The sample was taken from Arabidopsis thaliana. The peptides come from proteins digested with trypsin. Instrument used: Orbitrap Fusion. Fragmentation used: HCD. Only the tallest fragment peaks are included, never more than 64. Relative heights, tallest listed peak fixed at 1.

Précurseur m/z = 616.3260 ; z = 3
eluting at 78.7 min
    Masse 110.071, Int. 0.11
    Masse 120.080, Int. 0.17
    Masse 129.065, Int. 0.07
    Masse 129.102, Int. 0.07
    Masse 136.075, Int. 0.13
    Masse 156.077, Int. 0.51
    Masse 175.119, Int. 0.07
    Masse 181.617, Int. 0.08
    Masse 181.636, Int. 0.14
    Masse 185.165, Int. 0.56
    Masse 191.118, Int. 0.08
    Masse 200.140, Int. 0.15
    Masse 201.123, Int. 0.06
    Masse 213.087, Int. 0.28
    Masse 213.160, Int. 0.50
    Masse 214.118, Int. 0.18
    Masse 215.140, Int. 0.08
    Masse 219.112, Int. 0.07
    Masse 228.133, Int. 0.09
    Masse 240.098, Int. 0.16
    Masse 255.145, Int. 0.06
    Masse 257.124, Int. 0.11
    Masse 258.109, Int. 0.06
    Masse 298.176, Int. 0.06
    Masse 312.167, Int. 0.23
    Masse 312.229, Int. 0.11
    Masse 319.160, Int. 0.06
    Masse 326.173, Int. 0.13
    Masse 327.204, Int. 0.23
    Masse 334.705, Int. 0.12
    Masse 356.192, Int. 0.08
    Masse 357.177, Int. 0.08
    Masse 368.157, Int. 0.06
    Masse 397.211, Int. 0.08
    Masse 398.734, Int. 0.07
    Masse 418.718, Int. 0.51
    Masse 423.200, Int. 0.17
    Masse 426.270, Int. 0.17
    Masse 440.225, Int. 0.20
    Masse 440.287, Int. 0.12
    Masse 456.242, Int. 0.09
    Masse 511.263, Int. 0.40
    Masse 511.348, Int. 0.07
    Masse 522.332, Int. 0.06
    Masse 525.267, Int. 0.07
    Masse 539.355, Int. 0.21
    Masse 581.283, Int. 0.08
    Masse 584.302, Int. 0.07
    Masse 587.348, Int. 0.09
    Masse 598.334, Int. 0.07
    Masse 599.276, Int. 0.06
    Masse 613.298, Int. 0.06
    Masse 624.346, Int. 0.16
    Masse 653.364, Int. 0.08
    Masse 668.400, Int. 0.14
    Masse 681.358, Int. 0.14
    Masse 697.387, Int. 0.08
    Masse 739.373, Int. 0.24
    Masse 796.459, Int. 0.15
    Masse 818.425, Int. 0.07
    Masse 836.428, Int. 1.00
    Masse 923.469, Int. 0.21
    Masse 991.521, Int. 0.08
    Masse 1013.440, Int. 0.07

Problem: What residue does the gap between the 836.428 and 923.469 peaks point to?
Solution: The step is 87.041; serine (S) has residue mass 87.032 and matches it.

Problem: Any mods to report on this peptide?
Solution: No.

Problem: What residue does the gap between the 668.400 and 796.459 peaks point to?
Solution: The observed gap, 128.059, agrees with the residue mass of glutamine (Q), 128.059.

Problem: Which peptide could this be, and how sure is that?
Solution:
  VLVNIEQQSPDIAQGVH (almost certain)

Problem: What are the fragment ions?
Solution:
110.071: immonium H
156.077: y1
185.165: a2
200.140: internal NI-CO
213.087: internal PD
213.160: b2
214.118: internal VN
228.133: internal NI
240.098: internal EQ-H2O
255.145: y2
257.124: internal QQ
258.109: internal EQ
312.167: y3
312.229: b3
326.173: internal PDI
327.204: internal LVN
356.192: internal AQGV
357.177: internal NIE
397.211: internal PDIA
418.718: y8(2+)
423.200: y4-NH3
426.270: b4
440.225: y4
440.287: internal LVNI
511.263: y5
522.332: b5-NH3
525.267: internal PDIAQ
539.355: b5
581.283: y11-H2O(2+)
624.346: y6
668.400: b6
739.373: y7
796.459: b7
818.425: y8-H2O
836.428: y8
923.469: y9

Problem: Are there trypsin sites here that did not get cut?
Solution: Count: 0.

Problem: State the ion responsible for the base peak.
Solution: m/z 836.428 is y8: the last 8 residues (PDIAQGVH), charge 1+.